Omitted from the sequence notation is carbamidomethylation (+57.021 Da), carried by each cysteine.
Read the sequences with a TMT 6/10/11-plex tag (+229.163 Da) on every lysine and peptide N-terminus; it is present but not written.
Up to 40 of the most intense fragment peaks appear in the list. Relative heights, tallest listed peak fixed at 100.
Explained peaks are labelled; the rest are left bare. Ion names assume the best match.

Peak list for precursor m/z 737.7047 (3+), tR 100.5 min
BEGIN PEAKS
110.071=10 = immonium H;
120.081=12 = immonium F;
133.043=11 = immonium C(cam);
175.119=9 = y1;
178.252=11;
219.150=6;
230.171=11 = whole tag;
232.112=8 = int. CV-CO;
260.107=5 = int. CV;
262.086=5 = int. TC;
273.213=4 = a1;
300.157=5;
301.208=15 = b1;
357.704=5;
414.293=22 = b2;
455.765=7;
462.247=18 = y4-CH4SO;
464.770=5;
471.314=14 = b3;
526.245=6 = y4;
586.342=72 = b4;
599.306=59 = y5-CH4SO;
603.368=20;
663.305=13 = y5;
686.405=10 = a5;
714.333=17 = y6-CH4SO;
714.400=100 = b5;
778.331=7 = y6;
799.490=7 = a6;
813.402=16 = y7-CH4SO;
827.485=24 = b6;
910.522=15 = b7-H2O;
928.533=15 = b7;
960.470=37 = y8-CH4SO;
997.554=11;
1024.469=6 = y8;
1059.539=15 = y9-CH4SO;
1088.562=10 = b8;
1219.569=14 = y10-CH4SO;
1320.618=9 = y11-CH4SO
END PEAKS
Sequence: AIGDQLTCVFVDHGFM[Oxidation]R
Confidence: secure
Runners-up: none found
Calculated mass: 2210.0815 Da; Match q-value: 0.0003; Protein: GMP synthase [glutamine-hydrolyzing] (guaA, B8FNW7); Residues: 238-254; Species: Desulfitobacterium hafniense; Precursor neutral mass: 2210.092 Da; Order not shown by the fragments: F10-V11, G14-M16

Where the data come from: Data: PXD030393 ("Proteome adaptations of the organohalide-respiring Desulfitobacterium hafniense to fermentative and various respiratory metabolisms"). This sample is of Desulfitobacterium hafniense DCB-2 origin. Peptides were produced with trypsin as the protease. Setup: Orbitrap Fusion Lumos, HCD.